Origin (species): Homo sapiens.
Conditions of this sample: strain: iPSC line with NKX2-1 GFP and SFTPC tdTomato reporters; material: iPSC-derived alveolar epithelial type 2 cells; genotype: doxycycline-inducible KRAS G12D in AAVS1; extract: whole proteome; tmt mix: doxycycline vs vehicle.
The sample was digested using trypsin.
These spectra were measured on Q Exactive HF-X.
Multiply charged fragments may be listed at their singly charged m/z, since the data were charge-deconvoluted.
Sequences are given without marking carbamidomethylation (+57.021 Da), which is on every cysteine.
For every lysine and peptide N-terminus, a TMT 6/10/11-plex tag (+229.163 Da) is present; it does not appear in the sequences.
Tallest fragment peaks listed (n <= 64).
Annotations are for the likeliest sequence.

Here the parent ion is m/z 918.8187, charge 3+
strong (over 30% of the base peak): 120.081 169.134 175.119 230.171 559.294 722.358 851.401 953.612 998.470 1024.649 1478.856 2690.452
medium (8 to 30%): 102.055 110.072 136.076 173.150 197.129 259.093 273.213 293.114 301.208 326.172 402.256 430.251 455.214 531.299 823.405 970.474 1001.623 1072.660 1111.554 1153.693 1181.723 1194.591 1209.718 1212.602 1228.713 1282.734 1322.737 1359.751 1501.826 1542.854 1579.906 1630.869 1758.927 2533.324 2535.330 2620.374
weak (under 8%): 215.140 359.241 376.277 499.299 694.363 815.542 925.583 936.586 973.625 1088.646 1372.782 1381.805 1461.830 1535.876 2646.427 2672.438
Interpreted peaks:
* 175.119 = y1 +R
* 359.241 = y3 +LA
* 1088.646 = y8
* 1542.854 = y12
* 301.208 = b1 +A
* 430.251 = b2 +E
* 559.294 = b3 +E
* 722.358 = b4 +Y
* 851.401 = b5 +E
* 998.470 = b6 +F
* 1111.554 = b7 +L
* 1212.602 = b8 +T
* 499.299 = y5-CH4SO
* 953.612 = y7-CH4SO
* 1024.649 = y8-CH4SO
* 1153.693 = y9-CH4SO
* 1282.734 = y10-CH4SO
* 1381.805 = y11-CH4SO
* 1478.856 = y12-CH4SO
* 1579.906 = y13-CH4SO
* 1194.591 = b8-H2O
* 273.213 = a1
* 402.256 = a2
* 531.299 = a3
* 694.363 = a4
* 823.405 = a5
* 970.474 = a6
* 326.172 = int(PVE)
* 455.214 = int(PVEE)
* 102.055 = immonium E
* 120.081 = immonium F
* 136.076 = immonium Y
* 230.171 = whole tag
Proposed peptide: AEEYEFLTPVEEAPKGM[Oxidation]LAR
Estimated probability: 98%
PTMs: oxidation on M17 | Monoisotopic mass: 2753.4352 Da | Explained intensity: 66% | Bond coverage: 11 of 19 | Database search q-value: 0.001 | Protein match: Rho GDP-dissociation inhibitor 1 (ARHGDIA, P52565) | Location: 153-172 | Protein's organism: Homo sapiens